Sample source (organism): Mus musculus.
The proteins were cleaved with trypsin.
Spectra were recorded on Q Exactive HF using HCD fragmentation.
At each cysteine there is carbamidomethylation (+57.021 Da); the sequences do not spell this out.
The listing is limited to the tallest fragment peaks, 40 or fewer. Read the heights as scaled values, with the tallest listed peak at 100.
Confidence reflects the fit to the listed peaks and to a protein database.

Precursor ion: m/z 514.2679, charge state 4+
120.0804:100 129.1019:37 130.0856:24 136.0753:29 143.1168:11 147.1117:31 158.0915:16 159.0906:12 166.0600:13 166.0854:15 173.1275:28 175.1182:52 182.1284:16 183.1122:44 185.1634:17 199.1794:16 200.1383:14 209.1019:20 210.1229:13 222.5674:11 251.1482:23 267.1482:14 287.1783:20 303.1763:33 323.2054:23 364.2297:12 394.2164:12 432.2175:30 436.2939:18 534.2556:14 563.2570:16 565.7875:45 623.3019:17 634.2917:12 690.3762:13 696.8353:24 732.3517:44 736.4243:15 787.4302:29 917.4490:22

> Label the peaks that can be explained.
{"175.1182": "y1 +R", "303.1763": "y3 +GA", "432.2175": "y4 +E", "563.2570": "y5 +M", "634.2917": "y6 +A", "917.4490": "y9 +PSV", "565.7875": "y11^2+ +GR", "623.3019": "y12^2+ +D", "696.8353": "y13^2+ +F", "732.3517": "y14^2+ +A", "534.2556": "y15^3+ +H", "158.0915": "y1-17", "210.1229": "b2-18", "323.2054": "b3-18", "436.2939": "b4-18", "287.1783": "b5-18^2+", "200.1383": "a2", "209.1019": "int. HA", "251.1482": "int. LH", "364.2297": "int. LLH", "120.0804": "imm. F"}

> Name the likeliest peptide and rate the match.
QVLLHAFDGRPSVAMEGAR
Confidence: almost certain, 99%

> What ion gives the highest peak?
At m/z 120.0804 the ion is imm. F, which denotes the immonium ion of phenylalanine.

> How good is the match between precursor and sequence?
Calculated m/z: 514.2705; error: -5.0 ppm.

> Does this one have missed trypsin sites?
Missed cleavages: none.

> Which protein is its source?
TatD DNase domain containing 3 (Tatdn3, E9QL22), residues 163 to 181.